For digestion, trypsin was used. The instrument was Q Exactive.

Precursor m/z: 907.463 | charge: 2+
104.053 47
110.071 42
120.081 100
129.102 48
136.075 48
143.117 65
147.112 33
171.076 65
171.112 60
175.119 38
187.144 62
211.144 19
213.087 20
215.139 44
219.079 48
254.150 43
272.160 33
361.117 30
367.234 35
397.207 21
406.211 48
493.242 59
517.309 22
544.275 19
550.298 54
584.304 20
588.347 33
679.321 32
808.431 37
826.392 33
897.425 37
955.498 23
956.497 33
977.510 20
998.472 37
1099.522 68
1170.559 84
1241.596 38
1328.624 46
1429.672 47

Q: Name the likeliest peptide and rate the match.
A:
#1 GITITSAATTAFWSGMAK (near certain, 99%)

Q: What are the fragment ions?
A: imm. M (104.053); imm. F (120.081); y1-H2O (129.102); a2 (143.117); y1 (147.112); b2 (171.112); int IT-CO (187.144); int IT (215.139); b3-H2O (254.150); b3 (272.160); b4-H2O (367.234); y4 (406.211); y5 (493.242); y6 (679.321); y7 (826.392); y8 (897.425); y9 (998.472); y10 (1099.522); y11 (1170.559); y12 (1241.596); y13 (1328.624); y14 (1429.672)